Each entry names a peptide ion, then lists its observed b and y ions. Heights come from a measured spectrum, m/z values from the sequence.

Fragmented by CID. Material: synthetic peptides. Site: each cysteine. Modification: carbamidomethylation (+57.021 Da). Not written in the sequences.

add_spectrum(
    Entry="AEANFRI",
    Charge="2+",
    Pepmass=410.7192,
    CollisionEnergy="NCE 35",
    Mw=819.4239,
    mz_array=np.array([132.102, 201.087, 272.124, 288.203, 310.679, 345.172, 375.201, 386.167, 435.271, 533.235, 549.314, 620.352, 689.337, 749.394]),
    intensity_array=np.array([3.0, 50.0, 12.0, 6.0, 5.0, 13.0, 7.0, 6.0, 8.0, 3.0, 18.0, 100.0, 11.0, 1.0]),
    assignment=["y1", "b2", "b3", "y2", "y5²⁺", "b6²⁺", "y6²⁺", "b4", "y3", "b5", "y4", "y5", "b6", "y6"]
)

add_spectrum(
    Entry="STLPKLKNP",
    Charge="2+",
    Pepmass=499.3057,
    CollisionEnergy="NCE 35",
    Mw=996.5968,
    mz_array=np.array([189.087, 230.114, 302.171, 348.724, 358.208, 384.753, 399.224, 405.266, 441.774, 455.790, 471.293, 599.388, 640.403, 696.440, 768.498, 809.524, 882.541]),
    intensity_array=np.array([11.8, 7.8, 7.8, 19.6, 7.8, 17.7, 3.9, 49.0, 100.0, 23.5, 35.3, 5.9, 19.6, 82.4, 54.9, 7.8, 25.5]),
    assignment=["b2", "y2", "b3", "y6²⁺", "y3", "b7²⁺", "b4", "y7²⁺", "b8²⁺", "y8²⁺", "y4", "y5", "b6", "y6", "b7", "y7", "b8"]
)

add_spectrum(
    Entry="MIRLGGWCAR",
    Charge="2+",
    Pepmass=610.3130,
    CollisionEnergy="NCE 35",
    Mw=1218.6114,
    mz_array=np.array([175.119, 245.132, 246.156, 325.147, 401.233, 406.187, 407.723, 410.200, 487.739, 488.251, 514.317, 523.257, 544.793, 571.338, 592.266, 628.360, 649.287, 706.309, 814.439, 819.393, 974.470, 975.494, 1045.507]),
    intensity_array=np.array([7.0, 9.0, 7.0, 1.0, 29.0, 7.0, 3.0, 2.0, 5.0, 14.0, 9.0, 5.0, 15.0, 11.0, 70.0, 9.0, 19.0, 83.0, 24.0, 100.0, 20.0, 10.0, 30.0]),
    assignment=["y1", "b2", "y2", "y5²⁺", "b3", "y3", "b7²⁺", "y7²⁺", "b8²⁺", "y8²⁺", "b4", "b9²⁺", "y9²⁺", "b5", "y4", "b6", "y5", "y6", "b7", "y7", "b8", "y8", "b9"]
)

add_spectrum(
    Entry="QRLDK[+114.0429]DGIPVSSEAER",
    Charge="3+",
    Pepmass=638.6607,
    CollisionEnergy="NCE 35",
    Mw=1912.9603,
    mz_array=np.array([285.167, 375.199, 435.725, 437.717, 464.236, 494.259, 513.278, 520.778, 569.304, 591.273, 618.838, 662.354, 678.305, 701.352, 705.870, 755.416, 770.392, 777.374, 870.443, 874.427, 1040.548]),
    intensity_array=np.array([1.0, 1.0, 2.0, 100.0, 2.0, 2.0, 4.0, 51.0, 3.0, 4.0, 6.0, 2.0, 21.0, 1.0, 1.0, 1.0, 1.0, 4.0, 2.0, 66.0, 32.0]),
    assignment=["b2", "y3", "b6²⁺", "y8²⁺", "b7²⁺", "y9²⁺", "b4", "b8²⁺", "b9²⁺", "y5", "b10²⁺", "b11²⁺", "y6", "y12²⁺", "b12²⁺", "b5", "b13²⁺", "y7", "b6", "y8", "b8"]
)

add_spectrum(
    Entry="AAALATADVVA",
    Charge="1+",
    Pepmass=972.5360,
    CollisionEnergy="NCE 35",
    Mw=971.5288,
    mz_array=np.array([398.240, 499.287, 570.325, 575.304, 646.341, 685.352, 784.420, 830.462, 883.488, 901.499]),
    intensity_array=np.array([1.0, 2.0, 3.0, 1.0, 1.0, 8.0, 66.0, 1.0, 100.0, 2.0]),
    assignment=["b5", "b6", "b7", "y6", "y7", "b8", "b9", "y9", "b10", "y10"]
)

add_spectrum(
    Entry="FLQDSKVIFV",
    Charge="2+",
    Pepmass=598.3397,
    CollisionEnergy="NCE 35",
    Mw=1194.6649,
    mz_array=np.array([261.160, 265.155, 360.190, 378.239, 389.218, 409.724, 466.266, 468.263, 477.307, 504.245, 524.805, 539.800, 591.277, 605.402, 692.434, 719.372, 807.461, 818.441, 931.525, 935.520, 1078.593]),
    intensity_array=np.array([17.0, 55.0, 2.0, 4.0, 9.0, 3.0, 6.0, 21.0, 2.0, 7.0, 4.0, 50.0, 4.0, 3.0, 8.0, 6.0, 24.0, 20.0, 100.0, 29.0, 18.0]),
    assignment=["b2", "y2", "b6²⁺", "y3", "b3", "b7²⁺", "b8²⁺", "y8²⁺", "y4", "b4", "y9²⁺", "b9²⁺", "b5", "y5", "y6", "b6", "y7", "b7", "b8", "y8", "b9"]
)

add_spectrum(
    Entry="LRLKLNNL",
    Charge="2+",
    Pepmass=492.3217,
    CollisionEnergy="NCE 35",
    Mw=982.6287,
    mz_array=np.array([246.145, 270.192, 360.188, 369.753, 383.277, 426.774, 435.780, 473.272, 511.371, 601.367, 624.456, 714.451, 738.498, 852.541, 870.552]),
    intensity_array=np.array([5.0, 10.0, 4.0, 11.0, 6.0, 20.0, 100.0, 3.0, 18.0, 2.0, 14.0, 7.0, 18.0, 1.0, 1.0]),
    assignment=["y2", "b2", "y3", "b6²⁺", "b3", "b7²⁺", "y7²⁺", "y4", "b4", "y5", "b5", "y6", "b6", "b7", "y7"]
)